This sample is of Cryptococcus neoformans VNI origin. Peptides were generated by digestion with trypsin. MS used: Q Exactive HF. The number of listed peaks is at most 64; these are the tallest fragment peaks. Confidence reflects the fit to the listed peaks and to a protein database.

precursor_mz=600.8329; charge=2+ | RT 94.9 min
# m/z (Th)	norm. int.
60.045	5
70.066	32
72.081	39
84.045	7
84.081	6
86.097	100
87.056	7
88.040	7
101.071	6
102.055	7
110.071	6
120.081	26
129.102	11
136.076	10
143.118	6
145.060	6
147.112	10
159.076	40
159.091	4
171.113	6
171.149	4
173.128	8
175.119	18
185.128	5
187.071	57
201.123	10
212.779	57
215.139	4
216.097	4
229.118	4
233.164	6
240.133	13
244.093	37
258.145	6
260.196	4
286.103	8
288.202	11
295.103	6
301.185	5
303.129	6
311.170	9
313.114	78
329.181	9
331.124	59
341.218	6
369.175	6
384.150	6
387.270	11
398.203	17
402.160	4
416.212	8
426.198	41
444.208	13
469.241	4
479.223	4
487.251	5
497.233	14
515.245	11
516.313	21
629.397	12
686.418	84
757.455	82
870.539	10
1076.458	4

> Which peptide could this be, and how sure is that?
{"DAGSIAGLEVLR": "high, 99%"}

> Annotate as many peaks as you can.
  86.097 imm L/I
  686.418 y6
  757.455 y7
  313.114 b4-H2O
  331.124 b4
  187.071 b2
  426.198 b5-H2O
  159.076 a2
  72.081 imm V
  244.093 b3
  516.313 y4
  175.119 y1
  497.233 b6-H2O
  444.208 b5
  240.133 int GSI-H2O
  629.397 y5
  288.202 y2
  515.245 b6
  387.270 y3
  870.539 y8
  201.123 int SI
  329.181 int AGSI
  173.128 int SI-CO
  416.212 a5
  88.040 a1
  84.045 imm E-H2O
  102.055 imm E
  143.118 int GL-CO
  258.145 int GSI
  303.129 a4
  145.060 int GS
  171.113 int GL
  60.045 imm S
  487.251 a6
  185.128 int IA
  229.118 int EV
  216.097 a3